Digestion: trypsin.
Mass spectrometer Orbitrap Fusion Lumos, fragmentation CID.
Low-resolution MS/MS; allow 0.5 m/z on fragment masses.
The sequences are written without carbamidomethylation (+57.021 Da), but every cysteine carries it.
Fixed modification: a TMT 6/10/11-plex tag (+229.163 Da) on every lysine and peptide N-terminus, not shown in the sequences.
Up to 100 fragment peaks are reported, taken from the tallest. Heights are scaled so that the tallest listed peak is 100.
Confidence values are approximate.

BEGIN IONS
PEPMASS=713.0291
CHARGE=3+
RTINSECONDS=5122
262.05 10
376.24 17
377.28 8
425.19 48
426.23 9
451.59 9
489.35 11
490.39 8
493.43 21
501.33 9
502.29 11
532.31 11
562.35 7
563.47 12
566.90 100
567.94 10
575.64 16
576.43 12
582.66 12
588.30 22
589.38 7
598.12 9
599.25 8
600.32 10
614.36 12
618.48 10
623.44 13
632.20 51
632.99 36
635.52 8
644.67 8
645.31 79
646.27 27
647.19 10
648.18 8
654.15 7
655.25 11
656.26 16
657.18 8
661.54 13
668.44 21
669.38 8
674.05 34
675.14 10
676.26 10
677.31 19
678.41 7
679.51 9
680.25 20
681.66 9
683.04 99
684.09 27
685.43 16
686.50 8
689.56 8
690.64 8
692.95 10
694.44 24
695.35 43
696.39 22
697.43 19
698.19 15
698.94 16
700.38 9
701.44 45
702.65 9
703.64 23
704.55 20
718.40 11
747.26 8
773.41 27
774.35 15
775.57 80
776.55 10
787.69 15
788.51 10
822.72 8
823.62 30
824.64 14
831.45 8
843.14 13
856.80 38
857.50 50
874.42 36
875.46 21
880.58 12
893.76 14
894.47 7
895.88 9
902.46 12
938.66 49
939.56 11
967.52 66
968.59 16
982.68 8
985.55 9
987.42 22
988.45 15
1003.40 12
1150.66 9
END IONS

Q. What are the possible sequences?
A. SASGADLATFITQGYYSR (0.99)

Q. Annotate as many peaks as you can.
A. {"y2": 262.05, "y3": 425.19, "y4": 588.30, "y5": 645.31, "y6": 773.41, "y7": 874.42, "y8": 987.42, "y10 2+": 618.48, "y11 2+": 654.15, "b4": 532.31, "b6": 718.40, "b7": 831.45, "b8": 902.46, "b9 2+": 502.29, "b10": 1150.66, "b11 2+": 632.20, "b12 2+": 683.04, "b14 2+": 775.57, "b15 2+": 856.80, "b16 2+": 938.66, "b6-H2O": 700.38, "b9-H2O": 985.55, "b9-H2O 2+": 493.43, "b10-H2O 2+": 566.90, "b12-H2O 2+": 674.05, "y3 isotope": 426.23, "y4 isotope": 589.38, "y5 isotope": 646.27, "y6 isotope": 774.35, "y8 isotope": 988.45}

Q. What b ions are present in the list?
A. b4, b6, b7, b8, b9, b10, b11, b12, b14, b15 and b16.

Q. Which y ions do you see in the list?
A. y2, y3, y4, y5, y6, y7, y8, y10 and y11.

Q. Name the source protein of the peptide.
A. HAD-superfamily hydrolase subfamily IA, variant 3 (Synpcc7942_1885, Q31M04), residues 191 to 208.